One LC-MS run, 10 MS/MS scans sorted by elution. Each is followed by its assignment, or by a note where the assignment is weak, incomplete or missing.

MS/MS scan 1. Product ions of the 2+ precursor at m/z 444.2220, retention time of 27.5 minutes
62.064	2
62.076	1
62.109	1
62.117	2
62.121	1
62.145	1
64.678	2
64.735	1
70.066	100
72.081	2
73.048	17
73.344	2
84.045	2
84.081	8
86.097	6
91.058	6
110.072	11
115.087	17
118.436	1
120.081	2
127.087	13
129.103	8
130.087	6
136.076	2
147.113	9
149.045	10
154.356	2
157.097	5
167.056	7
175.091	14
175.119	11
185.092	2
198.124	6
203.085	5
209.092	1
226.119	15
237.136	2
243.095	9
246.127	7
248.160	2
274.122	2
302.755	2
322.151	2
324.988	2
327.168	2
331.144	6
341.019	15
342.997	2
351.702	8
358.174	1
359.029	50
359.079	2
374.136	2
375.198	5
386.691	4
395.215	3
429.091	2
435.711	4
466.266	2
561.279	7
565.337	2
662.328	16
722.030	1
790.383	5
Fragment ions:
175.12	y1
375.20	y3
561.28	y4
662.33	y5
790.38	y6
226.12	b2
327.17	b3
358.17	y3-NH3
386.69	y6-H2O++
209.09	b2-NH3
198.12	a2
435.71	p-NH3++
70.07	imm P
84.05	imm E-H2O
Top candidate: PQTWAER
ID confidence: very likely
Modifications: none | Theoretical neutral mass: 886.4297 Da | Precursor mass error: -0.3 ppm | Order taken from the database: A5-E6

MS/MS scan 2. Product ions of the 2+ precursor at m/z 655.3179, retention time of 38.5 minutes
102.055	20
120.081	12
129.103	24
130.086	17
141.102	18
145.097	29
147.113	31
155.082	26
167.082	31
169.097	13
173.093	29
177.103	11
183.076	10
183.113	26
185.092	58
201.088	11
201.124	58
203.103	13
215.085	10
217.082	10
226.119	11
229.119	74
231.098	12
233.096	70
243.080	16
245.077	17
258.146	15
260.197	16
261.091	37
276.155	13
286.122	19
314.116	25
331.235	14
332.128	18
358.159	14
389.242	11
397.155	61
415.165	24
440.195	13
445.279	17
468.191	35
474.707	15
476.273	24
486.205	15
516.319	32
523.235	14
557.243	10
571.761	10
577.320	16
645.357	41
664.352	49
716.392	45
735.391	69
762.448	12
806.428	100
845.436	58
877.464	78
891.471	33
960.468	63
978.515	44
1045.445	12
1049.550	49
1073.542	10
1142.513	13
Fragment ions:
147.11	y1
276.16	y2
389.24	y3
476.27	y4
577.32	y5
664.35	y6
735.39	y7
806.43	y8
877.46	y9
978.52	y10
1049.55	y11
261.09	b2
332.13	b3
129.10	y1-H2O
130.09	y1-NH3
258.15	y2-H2O
243.08	b2-H2O
314.12	b3-H2O
415.17	b4-H2O
486.21	b5-H2O
557.24	b6-H2O
102.06	a1
233.10	a2
145.10	internal-AT-CO
155.08	internal-AT-H2O
173.09	internal-AT
183.11	internal-SL-H2O
201.12	internal-SL
Top candidate: EMATAAASTSLEK
ID confidence: near certain
Modifications: none | Theoretical neutral mass: 1308.6231 Da | Precursor mass error: -1.4 ppm | Order taken from the database: E1-M2

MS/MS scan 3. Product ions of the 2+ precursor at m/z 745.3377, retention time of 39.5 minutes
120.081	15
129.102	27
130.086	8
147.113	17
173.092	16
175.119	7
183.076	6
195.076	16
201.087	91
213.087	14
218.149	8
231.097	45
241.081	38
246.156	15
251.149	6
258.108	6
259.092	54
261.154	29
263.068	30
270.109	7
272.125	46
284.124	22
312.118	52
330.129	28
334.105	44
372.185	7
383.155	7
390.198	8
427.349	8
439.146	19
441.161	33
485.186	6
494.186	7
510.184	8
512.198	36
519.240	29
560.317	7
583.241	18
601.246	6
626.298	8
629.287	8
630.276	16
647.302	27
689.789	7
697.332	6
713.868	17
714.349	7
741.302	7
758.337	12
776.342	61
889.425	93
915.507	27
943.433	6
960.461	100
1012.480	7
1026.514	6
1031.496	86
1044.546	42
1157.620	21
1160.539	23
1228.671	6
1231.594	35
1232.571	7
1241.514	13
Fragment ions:
147.11	y1
261.15	y2
390.20	y3
519.24	y4
647.30	y5
776.34	y6
889.43	y7
960.46	y8
1031.50	y9
1160.54	y10
259.09	b2
330.13	b3
601.25	b6
129.10	y1-H2O
130.09	y1-NH3
372.19	y3-H2O
629.29	y5-H2O
630.28	y5-NH3
758.34	y6-H2O
943.43	y8-NH3
241.08	b2-H2O
312.12	b3-H2O
441.16	b4-H2O
512.20	b5-H2O
583.24	b6-H2O
231.10	a2
173.09	internal-EA-CO
183.08	internal-EA-H2O
201.09	internal-EA
258.11	internal-EQ
272.13	internal-AEA
Top candidate: EEAEAALEQEENK
ID confidence: near certain
Modifications: none | Theoretical neutral mass: 1488.6580 Da | Precursor mass error: +1.9 ppm | Order taken from the database: none

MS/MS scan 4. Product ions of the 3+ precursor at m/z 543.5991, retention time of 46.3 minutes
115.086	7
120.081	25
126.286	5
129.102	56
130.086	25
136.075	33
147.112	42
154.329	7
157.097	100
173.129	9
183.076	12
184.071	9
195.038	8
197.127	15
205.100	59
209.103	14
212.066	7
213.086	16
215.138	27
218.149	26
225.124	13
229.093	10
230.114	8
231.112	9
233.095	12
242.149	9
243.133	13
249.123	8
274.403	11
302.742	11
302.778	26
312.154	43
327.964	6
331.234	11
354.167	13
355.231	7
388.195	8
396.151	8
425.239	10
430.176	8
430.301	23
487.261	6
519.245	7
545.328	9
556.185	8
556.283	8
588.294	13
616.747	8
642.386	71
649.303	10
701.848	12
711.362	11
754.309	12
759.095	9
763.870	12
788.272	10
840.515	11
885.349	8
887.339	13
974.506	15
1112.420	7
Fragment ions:
147.11	y1
218.15	y2
331.23	y3
430.30	y4
545.33	y5
642.39	y6
840.52	y8
763.87	y13++
233.10	b2
788.27	b6
887.34	b7
129.10	y1-H2O
130.09	y1-NH3
205.10	a2
312.15	internal-VPD
396.15	internal-EEH
425.24	internal-PDVI
556.19	internal-EEHC(cam)
Top candidate: TMEEHC(cam)VVPDVIAK selected as M+1
ID confidence: near certain
Modifications: carbamidomethylation on C6 | Theoretical neutral mass: 1626.7746 Da | Order taken from the database: E3-C6

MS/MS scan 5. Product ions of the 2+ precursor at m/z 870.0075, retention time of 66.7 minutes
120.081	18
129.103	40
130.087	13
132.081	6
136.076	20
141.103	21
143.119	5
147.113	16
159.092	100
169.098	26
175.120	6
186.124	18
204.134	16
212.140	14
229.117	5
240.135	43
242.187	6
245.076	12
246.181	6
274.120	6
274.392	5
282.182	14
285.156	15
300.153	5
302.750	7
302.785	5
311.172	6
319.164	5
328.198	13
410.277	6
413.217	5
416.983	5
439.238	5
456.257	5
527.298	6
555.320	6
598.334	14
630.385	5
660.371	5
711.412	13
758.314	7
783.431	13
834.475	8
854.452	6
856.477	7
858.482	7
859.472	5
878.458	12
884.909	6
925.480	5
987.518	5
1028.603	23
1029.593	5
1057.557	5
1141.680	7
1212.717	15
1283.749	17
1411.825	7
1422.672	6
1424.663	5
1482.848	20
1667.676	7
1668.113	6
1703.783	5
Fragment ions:
147.11	y1
246.18	y2
630.39	y6
858.48	y8
1028.60	y10
1141.68	y11
1212.72	y12
1283.75	y13
1411.83	y14
1482.85	y15
834.48	y16++
328.20	b3
456.26	b4
527.30	b5
598.33	b6
711.41	b7
555.32	b11++
129.10	y1-H2O
130.09	y1-NH3
240.14	b2-NH3
311.17	b3-NH3
439.24	b4-NH3
300.15	internal-AVE
Top candidate: AK(cam)AQAAIAVEVAEALVK
ID confidence: toss-up
Alternative assignments: (cam)-AKAQAAIAVEVAEALVK (long shot)

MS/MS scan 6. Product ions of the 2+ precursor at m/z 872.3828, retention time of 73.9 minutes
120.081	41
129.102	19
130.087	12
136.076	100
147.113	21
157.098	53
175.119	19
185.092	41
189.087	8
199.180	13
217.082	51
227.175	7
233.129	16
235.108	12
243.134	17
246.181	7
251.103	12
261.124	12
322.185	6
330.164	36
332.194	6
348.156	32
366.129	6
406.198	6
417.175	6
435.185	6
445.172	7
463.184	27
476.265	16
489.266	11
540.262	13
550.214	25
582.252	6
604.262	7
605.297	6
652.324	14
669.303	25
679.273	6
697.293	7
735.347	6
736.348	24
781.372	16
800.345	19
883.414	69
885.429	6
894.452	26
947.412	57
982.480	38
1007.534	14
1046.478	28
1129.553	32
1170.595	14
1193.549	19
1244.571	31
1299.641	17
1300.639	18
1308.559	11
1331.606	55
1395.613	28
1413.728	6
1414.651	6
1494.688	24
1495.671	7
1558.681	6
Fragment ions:
175.12	y1
322.19	y2
540.26	y4
669.30	y5
800.35	y6
947.41	y7
1046.48	y8
1193.55	y9
1308.56	y10
1395.61	y11
1558.68	y12
185.09	b2
348.16	b3
435.19	b4
550.21	b5
697.29	b6
476.27	y4-CH4SO
736.35	y6-CH4SO
883.41	y7-CH4SO
982.48	y8-CH4SO
1129.55	y9-CH4SO
1244.57	y10-CH4SO
1331.61	y11-CH4SO
417.18	b4-H2O
679.27	b6-H2O
157.10	a2
233.13	internal-PY-CO
251.10	internal-YS
261.12	internal-PY
366.13	internal-YSD
463.18	internal-PYSD
120.08	imm F
136.08	imm Y
Top candidate: SPYSDFVFMEAM(ox)FR selected as M+1
ID confidence: near certain
Modifications: oxidation on M12 | Theoretical neutral mass: 1741.7480 Da | Order taken from the database: S1-P2, A11-M12

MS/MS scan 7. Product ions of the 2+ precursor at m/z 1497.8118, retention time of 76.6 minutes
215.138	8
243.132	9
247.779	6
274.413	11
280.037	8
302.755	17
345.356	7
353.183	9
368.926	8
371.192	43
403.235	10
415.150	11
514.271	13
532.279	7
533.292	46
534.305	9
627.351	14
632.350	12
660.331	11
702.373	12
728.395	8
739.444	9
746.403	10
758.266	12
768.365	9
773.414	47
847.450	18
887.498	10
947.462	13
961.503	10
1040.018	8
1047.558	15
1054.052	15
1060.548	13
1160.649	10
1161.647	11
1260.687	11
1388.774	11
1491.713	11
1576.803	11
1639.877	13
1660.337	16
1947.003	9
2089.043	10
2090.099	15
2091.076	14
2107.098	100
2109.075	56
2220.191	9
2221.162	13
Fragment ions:
533.29	y5
632.35	y6
746.40	y7
847.45	y8
1047.56	y10
1160.65	y11
1388.77	y13
2107.10	y19
1054.05	y19++
2220.19	y20
243.13	b2
371.19	b3
702.37	b6
773.41	b7
728.40	y7-H2O
2090.10	y19-NH3
353.18	b3-H2O
215.14	a2
403.24	internal-LFAA
1161.65	y11 M+1
Top candidate: LEQLFAALPQNEHLEVLSLTNVGLTDK selected as M+2
ID confidence: very likely
Modifications: none | Theoretical neutral mass: 2991.5917 Da | Order taken from the database: L1-E2, L4-A6, P9-L14, E15-V16, S18-L19, G23-K27

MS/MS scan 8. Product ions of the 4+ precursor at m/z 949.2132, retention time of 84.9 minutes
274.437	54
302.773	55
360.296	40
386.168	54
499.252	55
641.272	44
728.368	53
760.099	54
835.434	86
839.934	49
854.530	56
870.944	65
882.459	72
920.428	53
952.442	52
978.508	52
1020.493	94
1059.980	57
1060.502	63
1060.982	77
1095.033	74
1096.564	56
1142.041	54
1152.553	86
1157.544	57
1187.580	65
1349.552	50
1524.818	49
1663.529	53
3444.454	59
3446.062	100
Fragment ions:
1020.49	y10
1157.54	y11
728.37	y14++
835.43	y16++
870.94	y17++
1095.03	y21++
386.17	b4
499.25	b5
641.27	b6-H2O
Top candidate: DAAQLC(cam)TQGESLDTLGMFIALTGLQHAGQAM(ox)NTGVR selected as M+2
ID confidence: toss-up

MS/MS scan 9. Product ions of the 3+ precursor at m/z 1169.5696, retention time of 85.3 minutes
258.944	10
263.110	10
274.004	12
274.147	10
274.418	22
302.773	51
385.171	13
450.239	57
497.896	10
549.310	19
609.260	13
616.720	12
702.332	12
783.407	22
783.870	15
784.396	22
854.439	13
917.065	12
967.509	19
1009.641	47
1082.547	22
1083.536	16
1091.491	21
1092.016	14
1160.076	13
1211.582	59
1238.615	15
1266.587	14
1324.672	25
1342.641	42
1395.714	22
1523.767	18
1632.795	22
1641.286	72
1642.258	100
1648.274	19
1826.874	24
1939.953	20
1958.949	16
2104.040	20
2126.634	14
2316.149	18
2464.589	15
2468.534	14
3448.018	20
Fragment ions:
450.24	y4
549.31	y5
783.41	y7
854.44	y8
967.51	y9
1082.55	y10
1211.58	y11
1324.67	y12
1395.71	y13
1523.77	y14
1826.87	y17
1939.95	y18
1641.29	y30++
609.26	b6
1266.59	b12
702.33	b13++
1091.49	b20++
1632.80	y30-NH3++
385.17	internal-PTAD
Top candidate: SHPTADLSTENLHYLSSEQALEDLASFVTAMK selected as M+1
ID confidence: near certain
Modifications: none | Theoretical neutral mass: 3504.6719 Da | Order taken from the database: S1-H2, P3-D6, L7-L12, S16-E18, S26-F27, T29-K32

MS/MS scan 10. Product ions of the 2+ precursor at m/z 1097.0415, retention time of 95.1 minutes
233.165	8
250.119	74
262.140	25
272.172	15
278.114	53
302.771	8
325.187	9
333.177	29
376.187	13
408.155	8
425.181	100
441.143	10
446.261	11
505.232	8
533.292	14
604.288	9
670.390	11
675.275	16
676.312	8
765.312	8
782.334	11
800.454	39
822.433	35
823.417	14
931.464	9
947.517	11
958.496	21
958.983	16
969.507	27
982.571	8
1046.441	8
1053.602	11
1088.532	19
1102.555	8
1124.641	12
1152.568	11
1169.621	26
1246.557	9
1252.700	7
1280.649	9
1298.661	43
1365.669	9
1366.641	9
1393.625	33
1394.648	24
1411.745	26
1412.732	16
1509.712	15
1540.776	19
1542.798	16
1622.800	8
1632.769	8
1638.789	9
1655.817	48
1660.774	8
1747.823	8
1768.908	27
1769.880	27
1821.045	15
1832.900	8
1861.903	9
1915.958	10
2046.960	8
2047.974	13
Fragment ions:
262.14	y2
333.18	y3
446.26	y4
533.29	y5
800.45	y8
947.52	y9
1298.66	y12
1411.75	y13
1540.78	y14
1655.82	y15
1768.91	y16
1915.96	y17
958.50	y17++
278.11	b2
425.18	b3
782.33	b6
1046.44	b8
1246.56	b10
1393.63	b11
1660.77	b14
1747.82	b15
2046.96	b18
1280.65	y12-H2O
1638.79	y15-NH3
408.16	b3-NH3
765.31	b6-NH3
250.12	a2
1088.53	p-NH3++
376.19	internal-FID
505.23	internal-FIDE
2047.97	b18 M+1
Top candidate: NYFIDEIESIFPGLSLADK and a sodium ion in place of a proton (+21.982 Da), position not fixed by the fragments
ID confidence: very likely

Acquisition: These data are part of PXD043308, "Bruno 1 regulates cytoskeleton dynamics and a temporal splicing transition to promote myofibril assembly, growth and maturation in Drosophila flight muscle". Sample source (organism): Drosophila melanogaster. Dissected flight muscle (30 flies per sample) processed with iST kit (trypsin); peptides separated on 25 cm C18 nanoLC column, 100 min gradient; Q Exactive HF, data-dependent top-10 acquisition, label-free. Conditions of this sample: material: flight muscle. The proteins had been digested by trypsin. Acquisition: HCD on Q Exactive HF.